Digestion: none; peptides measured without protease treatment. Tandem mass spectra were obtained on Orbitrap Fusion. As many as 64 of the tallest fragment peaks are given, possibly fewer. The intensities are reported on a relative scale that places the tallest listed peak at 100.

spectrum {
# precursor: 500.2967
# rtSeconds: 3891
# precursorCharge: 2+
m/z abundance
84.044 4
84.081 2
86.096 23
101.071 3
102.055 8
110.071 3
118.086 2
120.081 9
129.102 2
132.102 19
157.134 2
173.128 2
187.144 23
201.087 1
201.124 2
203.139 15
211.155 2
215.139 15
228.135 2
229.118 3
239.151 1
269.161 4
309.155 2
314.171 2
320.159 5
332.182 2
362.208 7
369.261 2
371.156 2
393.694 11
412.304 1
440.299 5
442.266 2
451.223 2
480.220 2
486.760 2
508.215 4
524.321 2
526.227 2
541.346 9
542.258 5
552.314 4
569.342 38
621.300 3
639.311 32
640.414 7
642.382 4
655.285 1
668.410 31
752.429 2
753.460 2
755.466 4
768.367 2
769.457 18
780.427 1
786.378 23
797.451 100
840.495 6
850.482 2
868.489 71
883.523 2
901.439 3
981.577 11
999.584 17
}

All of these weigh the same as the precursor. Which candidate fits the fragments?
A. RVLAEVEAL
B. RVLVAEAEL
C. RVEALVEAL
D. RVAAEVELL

It's A: RVLAEVEAL.

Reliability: 0.99
Peak assignments: y1 = 132.10 | y2 = 203.14 | y3 = 332.18 | b3 = 369.26 | b4 = 440.30 | b5 = 569.34 | b6 = 668.41 | b7 = 797.45 | b8 = 868.49 | y3-H2O = 314.17 | b2-NH3 = 239.15 | b5-NH3 = 552.31 | b7-NH3 = 780.43 | b8-H2O = 850.48 | a4 = 412.30 | a5 = 541.35 | a6 = 640.41 | a7 = 769.46 | a8 = 840.50 | precursor = 999.58 | int AE = 201.09 | int EV-CO = 201.12 | int EV = 229.12 | Imm-E-H2O = 84.04 | Imm-L/I = 86.10 | Imm-E = 102.06
Likely interfering peptide: TLFPGTDHI/2 at m/z 500.76, with b2 = 215.14 | y2 = 269.16 | b3 = 362.21 | y5 = 542.26 | y6 = 639.31 | y7 = 786.38